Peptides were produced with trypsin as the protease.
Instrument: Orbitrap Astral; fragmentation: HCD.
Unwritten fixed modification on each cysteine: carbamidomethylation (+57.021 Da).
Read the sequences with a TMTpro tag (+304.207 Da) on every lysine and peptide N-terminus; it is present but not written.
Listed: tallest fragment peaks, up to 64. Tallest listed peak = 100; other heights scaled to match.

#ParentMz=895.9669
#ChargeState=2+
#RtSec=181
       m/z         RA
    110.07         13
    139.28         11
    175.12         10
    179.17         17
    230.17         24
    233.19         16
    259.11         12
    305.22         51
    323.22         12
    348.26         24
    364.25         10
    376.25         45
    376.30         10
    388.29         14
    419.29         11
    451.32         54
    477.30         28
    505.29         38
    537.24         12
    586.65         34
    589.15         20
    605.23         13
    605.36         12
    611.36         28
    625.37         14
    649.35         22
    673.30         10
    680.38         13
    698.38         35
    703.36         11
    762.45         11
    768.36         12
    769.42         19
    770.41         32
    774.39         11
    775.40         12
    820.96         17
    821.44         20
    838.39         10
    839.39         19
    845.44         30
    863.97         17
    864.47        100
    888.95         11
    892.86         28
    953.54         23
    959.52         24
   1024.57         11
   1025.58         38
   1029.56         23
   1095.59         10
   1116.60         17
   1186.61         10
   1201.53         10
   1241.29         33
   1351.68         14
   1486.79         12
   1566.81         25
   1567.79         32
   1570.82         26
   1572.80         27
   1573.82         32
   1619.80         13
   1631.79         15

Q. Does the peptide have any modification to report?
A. Yes: oxidation on M3.

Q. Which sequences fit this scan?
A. AEM[Oxidation]DAAIASCK (0.99)

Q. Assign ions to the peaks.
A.
* 305.22 = intact tag
* 348.26 = a1
* 376.25 = b1
* 451.32 = y1
* 477.30 = a2
* 505.29 = b2
* 611.36 = y2
* 680.38 = y3-H2O
* 698.38 = y3
* 703.36 = b4-CH4SO
* 769.42 = y4
* 774.39 = b5-CH4SO
* 838.39 = b5
* 863.97 = prec-CH4SO(2+)
* 953.54 = y6
* 1024.57 = y7
* 1029.56 = b8-CH4SO
* 1351.68 = y10-CH4SO

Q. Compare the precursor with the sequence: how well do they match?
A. Calc. m/z 895.9673, error -0.4 ppm.

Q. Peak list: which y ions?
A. y1, y2, y3, y4, y6 and y7.

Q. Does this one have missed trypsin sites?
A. No missed sites.